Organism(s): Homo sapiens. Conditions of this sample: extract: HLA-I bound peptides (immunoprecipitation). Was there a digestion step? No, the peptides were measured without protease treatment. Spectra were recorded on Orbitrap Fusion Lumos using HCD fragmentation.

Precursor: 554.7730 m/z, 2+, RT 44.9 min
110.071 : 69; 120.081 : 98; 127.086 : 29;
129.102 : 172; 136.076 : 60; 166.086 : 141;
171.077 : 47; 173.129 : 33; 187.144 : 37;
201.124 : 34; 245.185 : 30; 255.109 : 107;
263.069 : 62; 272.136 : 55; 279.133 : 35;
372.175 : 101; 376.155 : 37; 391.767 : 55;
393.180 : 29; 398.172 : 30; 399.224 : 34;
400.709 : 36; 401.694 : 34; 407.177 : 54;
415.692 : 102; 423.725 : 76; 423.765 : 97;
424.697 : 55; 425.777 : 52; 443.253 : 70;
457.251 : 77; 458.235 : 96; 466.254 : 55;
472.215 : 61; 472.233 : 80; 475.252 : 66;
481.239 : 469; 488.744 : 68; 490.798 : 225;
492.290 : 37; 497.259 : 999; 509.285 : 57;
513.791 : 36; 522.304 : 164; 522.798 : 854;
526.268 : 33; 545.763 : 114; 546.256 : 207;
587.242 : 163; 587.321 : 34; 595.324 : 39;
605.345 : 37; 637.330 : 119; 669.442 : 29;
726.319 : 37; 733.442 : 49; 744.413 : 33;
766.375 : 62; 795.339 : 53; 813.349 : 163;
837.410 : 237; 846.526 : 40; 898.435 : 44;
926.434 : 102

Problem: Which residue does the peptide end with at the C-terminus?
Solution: F, phenylalanine.

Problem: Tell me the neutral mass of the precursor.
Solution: Mass (neutral) 1107.531 Da, computed as (m/z − 1.00728) × 2.

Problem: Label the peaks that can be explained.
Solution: 166.086 y1, 522.304 y4, 637.330 y5, 766.375 y6, 837.410 y7, 497.259 y8++, 272.136 b2, 472.215 b4, 587.242 b5, 372.175 b6++, 415.692 b7++, 472.233 b8++, 488.744 y8-NH3++, 255.109 b2-NH3, 726.319 b6-NH3, 813.349 b7-NH3, 407.177 b7-NH3++, 926.434 b8-NH3, 545.763 precursor-H2O++, 546.256 precursor-NH3++, 173.129 int. SI-CO, 201.124 int. SI, 120.081 imm F

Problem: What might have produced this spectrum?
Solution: DRAEDRSIF (very strong)

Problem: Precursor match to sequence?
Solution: The computed m/z is 554.7727; the error is therefore +0.5 ppm.

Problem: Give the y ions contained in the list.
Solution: y1, y4, y5, y6, y7 and y8.

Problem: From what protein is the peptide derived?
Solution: Carbamoyl-phosphate synthase [ammonia], mitochondrial (CPS1, P31327), residues 1084 to 1092.